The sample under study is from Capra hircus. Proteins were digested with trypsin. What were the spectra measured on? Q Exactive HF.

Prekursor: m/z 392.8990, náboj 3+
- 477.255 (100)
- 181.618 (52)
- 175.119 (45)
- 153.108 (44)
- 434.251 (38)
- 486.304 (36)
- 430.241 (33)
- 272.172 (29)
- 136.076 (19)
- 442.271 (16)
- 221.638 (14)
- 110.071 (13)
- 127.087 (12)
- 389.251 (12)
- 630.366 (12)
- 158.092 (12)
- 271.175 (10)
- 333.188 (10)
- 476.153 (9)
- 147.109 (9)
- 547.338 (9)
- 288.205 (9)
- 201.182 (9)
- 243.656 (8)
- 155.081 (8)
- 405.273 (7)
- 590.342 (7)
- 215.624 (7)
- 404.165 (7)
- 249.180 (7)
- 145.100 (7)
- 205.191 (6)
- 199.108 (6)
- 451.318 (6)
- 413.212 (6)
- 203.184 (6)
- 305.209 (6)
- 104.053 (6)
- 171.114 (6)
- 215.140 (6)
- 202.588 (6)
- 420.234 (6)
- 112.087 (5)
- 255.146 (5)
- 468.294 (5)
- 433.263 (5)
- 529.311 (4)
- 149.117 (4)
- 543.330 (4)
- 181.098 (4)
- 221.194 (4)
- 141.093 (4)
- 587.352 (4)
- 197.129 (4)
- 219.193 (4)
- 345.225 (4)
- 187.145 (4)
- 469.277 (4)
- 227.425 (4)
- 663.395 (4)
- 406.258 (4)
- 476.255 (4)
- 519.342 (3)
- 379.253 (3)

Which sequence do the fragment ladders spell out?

The precursor ion at m/z 392.8990 carries charge 3+, so its neutral mass is 1175.675 Da.

y series, read from the C-terminus, starting from water plus a proton (19.018):
y1 175.119: +156.101 = R
y3 333.188: +158.069 = a gap consistent with A + S, or G + T
y4 430.241: +97.053 = P
y5 529.311: +99.070 = V
From the last y ion up to MH+: 647.37 = a gap of unknown composition

Stepping through the b ions from the N-terminus, beginning from a proton (1.007):
b1 434.251: +433.244 = E with the terminal +304.21
b2 547.338: +113.087 = L/I

From b 547.338, y 529.311 and the neutral mass: 101.04 = T

These singly charged ions give only part of the sequence: (+304.21)-ELTVP[gap 158.069]R. L stands for leucine or isoleucine, which have the same mass.

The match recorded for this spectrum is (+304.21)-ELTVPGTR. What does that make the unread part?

158.069: GT, 158.069 by calculation
Total: 1175.682 Da calculated, 1175.675 Da from the precursor.

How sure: 0.99
Fragment annotation: 112.09 [imm R-17], 158.09 [y1-17], 175.12 [y1], 215.62 [y4^2], 333.19 [y3], 406.26 [a1], 413.21 [y4-17], 430.24 [y4], 434.25 [b1], 519.34 [a2], 529.31 [y5], 547.34 [b2]